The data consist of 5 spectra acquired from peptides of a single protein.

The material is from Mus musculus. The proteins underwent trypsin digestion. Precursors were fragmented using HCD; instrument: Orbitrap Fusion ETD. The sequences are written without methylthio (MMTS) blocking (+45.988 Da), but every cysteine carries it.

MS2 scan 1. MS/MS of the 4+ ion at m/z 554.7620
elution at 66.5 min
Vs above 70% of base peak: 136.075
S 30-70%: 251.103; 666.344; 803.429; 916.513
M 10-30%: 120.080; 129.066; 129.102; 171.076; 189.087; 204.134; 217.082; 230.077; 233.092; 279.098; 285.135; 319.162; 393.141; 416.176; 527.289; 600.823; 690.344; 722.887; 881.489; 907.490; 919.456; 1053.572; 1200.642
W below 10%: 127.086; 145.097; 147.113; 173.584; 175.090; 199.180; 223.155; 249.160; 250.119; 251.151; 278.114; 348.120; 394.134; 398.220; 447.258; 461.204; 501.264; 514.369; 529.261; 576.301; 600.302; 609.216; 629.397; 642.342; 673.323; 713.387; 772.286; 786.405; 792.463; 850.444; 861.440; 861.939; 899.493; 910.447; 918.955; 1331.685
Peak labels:
120.080  Imm-F
129.102  y1-H2O
136.075  Imm-Y
147.113  y1
189.087  a2
204.134  y2
217.082  b2
223.155  internal HL-CO
230.077  internal DN
250.119  internal NY-CO
251.103  internal DY-CO
251.151  internal HL
278.114  internal NY
279.098  internal DY
285.135  internal FH
319.162  y3
393.141  internal YDN
398.220  internal FHL
416.176  internal MFH
447.258  y4
527.289  y9++
529.261  internal IMFH
576.301  y5
600.823  y10++
609.216  b5
666.344  y11++
673.323  y6-NH3
690.344  y6
722.887  y12++
772.286  b6
786.405  y7-NH3
803.429  y7
861.440  y14++
861.939  y14++ isotope
899.493  y8-NH3
910.447  y15-NH3++
916.513  y8
918.955  y15++
1053.572  y9
1200.642  y10
1331.685  y11
Ranking:
1. TDYDNYIMFHLINEKDGK 0.99

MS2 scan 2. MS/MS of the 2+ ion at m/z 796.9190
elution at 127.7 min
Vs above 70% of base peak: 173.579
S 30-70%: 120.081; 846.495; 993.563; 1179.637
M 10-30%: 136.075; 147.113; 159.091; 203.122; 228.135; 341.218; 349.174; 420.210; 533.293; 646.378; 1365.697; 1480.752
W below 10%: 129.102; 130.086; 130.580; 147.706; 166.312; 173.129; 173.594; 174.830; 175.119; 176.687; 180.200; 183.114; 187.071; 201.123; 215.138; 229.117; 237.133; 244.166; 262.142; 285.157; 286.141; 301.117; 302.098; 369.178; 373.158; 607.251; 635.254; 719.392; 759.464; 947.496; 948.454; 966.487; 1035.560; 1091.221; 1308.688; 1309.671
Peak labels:
120.081  Imm-F
129.102  y1-H2O
130.086  y1-NH3
147.113  y1
159.091  Imm-W
173.129  internal SI-CO
183.114  internal SI-H2O
187.071  internal GE
201.123  internal SI
228.135  b2
262.142  y2
285.157  b3
301.117  internal NGE
349.174  y3
420.210  y4
533.293  y5
646.378  y6
759.464  y7
846.495  y8
993.563  y9
1179.637  y10
1308.688  y11
1365.697  y12
Ranking:
1. INGEWFSILLASDK 0.99

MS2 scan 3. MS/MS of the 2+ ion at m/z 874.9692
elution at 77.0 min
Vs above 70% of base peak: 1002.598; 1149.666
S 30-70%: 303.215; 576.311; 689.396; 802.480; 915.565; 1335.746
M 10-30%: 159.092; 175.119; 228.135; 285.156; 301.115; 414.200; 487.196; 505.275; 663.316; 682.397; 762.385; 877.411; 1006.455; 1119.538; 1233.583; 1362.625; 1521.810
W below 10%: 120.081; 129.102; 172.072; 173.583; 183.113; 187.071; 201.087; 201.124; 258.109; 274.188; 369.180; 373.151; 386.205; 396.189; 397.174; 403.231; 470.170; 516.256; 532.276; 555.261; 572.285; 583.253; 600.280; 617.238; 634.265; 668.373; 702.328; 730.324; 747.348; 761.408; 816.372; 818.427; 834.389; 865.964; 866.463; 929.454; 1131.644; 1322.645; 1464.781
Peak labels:
120.081  Imm-F
159.092  Imm-W
172.072  internal NG
175.119  y1
183.113  internal SI-H2O
187.071  internal GE
201.124  internal SI
228.135  b2
285.156  b3
301.115  internal NGE
303.215  y2
373.151  internal GEW
386.205  a4
396.189  b4-H2O
397.174  b4-NH3
414.200  b4
487.196  internal NGEW
505.275  y4
572.285  a5
576.311  y5
583.253  b5-NH3
600.280  b5
668.373  y11++
689.396  y6
730.324  b6-NH3
747.348  b6
761.408  y13++
802.480  y7
816.372  b7-H2O
818.427  y14++
865.964  p-H2O++
866.463  p-NH3++
915.565  y8
929.454  b8-H2O
1002.598  y9
1149.666  y10
1335.746  y11
1464.781  y12
1521.810  y13
Ranking:
1. INGEWFSILLASDKR 0.99

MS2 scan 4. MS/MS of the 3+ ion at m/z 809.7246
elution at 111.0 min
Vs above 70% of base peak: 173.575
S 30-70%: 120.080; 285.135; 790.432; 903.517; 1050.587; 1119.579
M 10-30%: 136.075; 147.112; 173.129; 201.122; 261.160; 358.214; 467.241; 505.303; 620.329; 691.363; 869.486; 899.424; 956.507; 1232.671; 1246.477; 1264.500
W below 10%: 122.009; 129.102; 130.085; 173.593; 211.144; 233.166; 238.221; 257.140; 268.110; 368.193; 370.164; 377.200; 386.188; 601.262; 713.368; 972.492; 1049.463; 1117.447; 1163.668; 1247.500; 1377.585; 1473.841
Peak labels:
120.080  Imm-F
129.102  y1-H2O
130.085  y1-NH3
147.112  y1
173.129  internal TV-CO
201.122  internal TV
233.166  internal IF-CO
257.140  a2
261.160  internal IF
285.135  b2
377.200  y3
386.188  b3
467.241  b4-H2O
505.303  y4
620.329  y5
691.363  y6
713.368  b6
790.432  y7
899.424  b8
903.517  y8
1050.587  y9
1117.447  b10-H2O
1163.668  y10
1246.477  b11-H2O
1264.500  b11
1377.585  b12
Ranking:
1. FHTVIDGECSEIFLVADKTEK 0.99

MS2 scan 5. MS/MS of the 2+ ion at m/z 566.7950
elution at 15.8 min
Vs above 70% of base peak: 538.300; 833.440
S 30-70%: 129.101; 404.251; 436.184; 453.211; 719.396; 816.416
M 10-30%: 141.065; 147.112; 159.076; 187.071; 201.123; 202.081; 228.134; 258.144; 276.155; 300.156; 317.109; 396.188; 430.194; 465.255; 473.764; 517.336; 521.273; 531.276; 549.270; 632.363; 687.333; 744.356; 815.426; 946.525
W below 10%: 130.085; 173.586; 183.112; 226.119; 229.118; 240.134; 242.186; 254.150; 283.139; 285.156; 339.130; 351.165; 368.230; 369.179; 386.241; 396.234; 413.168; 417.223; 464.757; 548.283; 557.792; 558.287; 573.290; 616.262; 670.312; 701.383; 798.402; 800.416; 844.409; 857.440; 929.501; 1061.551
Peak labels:
129.101  y1-H2O
130.085  y1-NH3
147.112  y1
159.076  a2
187.071  b2
201.123  internal DL-CO
202.081  internal NS
228.134  internal LN
229.118  internal DL
242.186  internal IK
258.144  y2-H2O
276.155  y2
300.156  b3
317.109  internal NSD
386.241  y3-H2O
396.188  b4-H2O
404.251  y3
417.223  y7++
430.194  internal DLNS
464.757  y8-H2O++
465.255  y8-NH3++
473.764  y8++
517.336  y4
531.276  y9++
557.792  p-H2O++
558.287  p-NH3++
616.262  b6
632.363  y5
701.383  y6-H2O
719.396  y6
815.426  y7-H2O
816.416  y7-NH3
833.440  y7
857.440  b8
929.501  y8-NH3
946.525  y8
1061.551  y9
Ranking:
1. ADLNSDIKEK 0.99

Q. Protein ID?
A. Major urinary protein 4 (Mup4, P11590).

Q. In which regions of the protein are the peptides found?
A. INGEWFSILLASDK (31-44), INGEWFSILLASDKR (31-45), FHTVIDGECSEIFLVADKTEK (72-92), TDYDNYIMFHLINEKDGK (111-128), ADLNSDIKEK (140-149).

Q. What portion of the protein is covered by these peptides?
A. Coverage by residue: 64 of 178 (36%).